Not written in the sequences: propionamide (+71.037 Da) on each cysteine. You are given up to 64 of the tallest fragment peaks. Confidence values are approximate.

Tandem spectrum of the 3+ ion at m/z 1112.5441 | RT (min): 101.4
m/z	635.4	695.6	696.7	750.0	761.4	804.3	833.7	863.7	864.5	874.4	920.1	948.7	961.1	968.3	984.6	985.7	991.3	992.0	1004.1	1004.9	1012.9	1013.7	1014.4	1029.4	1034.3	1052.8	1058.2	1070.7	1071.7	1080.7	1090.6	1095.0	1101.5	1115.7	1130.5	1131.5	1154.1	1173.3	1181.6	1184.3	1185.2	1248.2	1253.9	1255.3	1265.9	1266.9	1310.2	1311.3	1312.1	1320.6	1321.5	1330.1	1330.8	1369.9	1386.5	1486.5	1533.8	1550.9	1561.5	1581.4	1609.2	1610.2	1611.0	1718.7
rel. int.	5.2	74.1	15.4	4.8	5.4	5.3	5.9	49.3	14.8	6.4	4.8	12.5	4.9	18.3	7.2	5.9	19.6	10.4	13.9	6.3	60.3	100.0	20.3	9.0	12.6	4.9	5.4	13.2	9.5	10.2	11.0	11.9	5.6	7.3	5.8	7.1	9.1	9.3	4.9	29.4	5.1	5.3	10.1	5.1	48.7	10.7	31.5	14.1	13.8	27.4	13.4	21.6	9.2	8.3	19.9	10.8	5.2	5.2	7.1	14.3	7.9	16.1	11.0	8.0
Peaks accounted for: {"y6": 695.6, "y6 isotope": 696.7, "y14++": 863.7, "b8": 968.3, "y25+++": 991.3, "y17-H2O++": 1004.1, "y17++": 1012.9, "y26+++": 1034.3, "y18++": 1070.7, "y9": 1090.6, "y20++": 1184.3, "y10": 1253.9, "y21++": 1265.9, "b22++": 1320.6, "y22++": 1330.1, "y23++": 1386.5, "y25++": 1486.5, "y26++": 1550.9}
First choice: YAEEALKYNLDGLEPMEDYEEHPPKVVR via the M+1 peak - favoured, 75%; or YAEEALKYN[Deamidated]LDGLEPMEDYEEHPPKVVR - outside chance, 10%
Deamidation and a 13C precursor both add about 1 Da.
Observed mass: 3334.610 Da (M+1 peak)

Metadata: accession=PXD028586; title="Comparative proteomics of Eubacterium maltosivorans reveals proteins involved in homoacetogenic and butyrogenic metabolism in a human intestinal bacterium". The sample comes from Eubacterium maltosivorans. Digestion of the proteins employed trypsin. MS2 spectra: CID, acquired on LTQ Orbitrap. The fragment scans are low resolution (about ±0.5 m/z).